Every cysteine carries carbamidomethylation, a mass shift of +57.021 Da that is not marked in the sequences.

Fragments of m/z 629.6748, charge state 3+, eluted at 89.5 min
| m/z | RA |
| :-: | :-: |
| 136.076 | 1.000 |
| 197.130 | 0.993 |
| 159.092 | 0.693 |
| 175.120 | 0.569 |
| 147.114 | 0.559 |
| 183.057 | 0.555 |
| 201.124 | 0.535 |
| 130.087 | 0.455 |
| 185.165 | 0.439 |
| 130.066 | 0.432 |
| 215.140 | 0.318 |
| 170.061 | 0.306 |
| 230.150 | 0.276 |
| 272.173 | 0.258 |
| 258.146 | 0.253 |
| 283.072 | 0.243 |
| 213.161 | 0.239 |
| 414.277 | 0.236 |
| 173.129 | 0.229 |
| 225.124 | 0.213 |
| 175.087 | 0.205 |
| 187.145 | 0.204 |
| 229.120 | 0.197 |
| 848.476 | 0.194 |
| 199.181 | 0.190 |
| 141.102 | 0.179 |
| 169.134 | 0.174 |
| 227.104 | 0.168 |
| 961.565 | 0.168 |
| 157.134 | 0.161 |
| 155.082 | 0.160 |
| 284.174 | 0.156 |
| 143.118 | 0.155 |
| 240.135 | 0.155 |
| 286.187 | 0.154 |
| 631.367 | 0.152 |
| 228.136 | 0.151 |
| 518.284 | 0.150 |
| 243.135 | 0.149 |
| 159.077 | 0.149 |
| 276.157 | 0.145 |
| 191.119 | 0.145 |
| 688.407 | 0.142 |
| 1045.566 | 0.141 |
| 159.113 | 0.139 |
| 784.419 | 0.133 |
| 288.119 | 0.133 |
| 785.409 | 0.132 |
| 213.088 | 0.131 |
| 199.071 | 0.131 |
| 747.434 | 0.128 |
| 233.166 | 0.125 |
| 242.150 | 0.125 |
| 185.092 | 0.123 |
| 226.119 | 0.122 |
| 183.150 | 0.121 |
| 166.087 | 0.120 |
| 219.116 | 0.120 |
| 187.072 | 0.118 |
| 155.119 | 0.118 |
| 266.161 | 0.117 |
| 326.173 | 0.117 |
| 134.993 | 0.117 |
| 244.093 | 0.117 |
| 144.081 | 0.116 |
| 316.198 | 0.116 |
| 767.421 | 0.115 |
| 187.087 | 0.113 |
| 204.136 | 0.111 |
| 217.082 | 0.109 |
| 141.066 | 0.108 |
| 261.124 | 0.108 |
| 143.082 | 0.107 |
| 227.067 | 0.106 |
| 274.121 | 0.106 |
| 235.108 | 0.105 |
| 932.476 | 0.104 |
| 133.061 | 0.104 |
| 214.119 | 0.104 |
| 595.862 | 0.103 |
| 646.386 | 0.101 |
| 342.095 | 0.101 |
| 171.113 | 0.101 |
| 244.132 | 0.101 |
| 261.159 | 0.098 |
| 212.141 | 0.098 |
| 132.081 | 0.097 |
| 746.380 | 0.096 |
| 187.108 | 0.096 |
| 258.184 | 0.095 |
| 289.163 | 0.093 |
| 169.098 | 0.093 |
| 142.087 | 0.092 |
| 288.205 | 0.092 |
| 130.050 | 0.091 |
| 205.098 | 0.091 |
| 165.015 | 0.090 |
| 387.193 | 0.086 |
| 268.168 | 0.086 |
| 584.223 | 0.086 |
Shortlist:
1. (-17.03)-QLEDDITKLTTKIEEK (99%)
Calculated monoisotopic mass: 1885.9884 Da
Precursor error: +7.5 ppm
Matched intensity: 23%
Measured neutral mass: 1886.003 Da
Fragment assignments:
130.066	y2-NH3^2
130.087	y1-NH3
147.114	y1
197.130	a2
225.124	b2
258.146	y2-H2O
276.157	y2
326.173	a3
387.193	y3-H2O
518.284	y4
584.223	b5
595.862	y10^2
646.386	y5
747.434	y6
767.421	y13^2
848.476	y7
961.565	y8

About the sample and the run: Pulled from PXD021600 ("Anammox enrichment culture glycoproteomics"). The study covers Candidatus Kuenenia stuttgartensis and Candidatus Brocadia sapporoensis. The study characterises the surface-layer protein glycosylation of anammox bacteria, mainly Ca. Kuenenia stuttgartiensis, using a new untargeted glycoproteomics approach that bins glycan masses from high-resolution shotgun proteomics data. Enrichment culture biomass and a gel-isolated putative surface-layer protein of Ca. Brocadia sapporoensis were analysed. Recorded for this sample: material: enrichment culture biomass. The peptides result from digestion with trypsin. For these measurements the instrument was Q Exactive and fragmentation was done by HCD.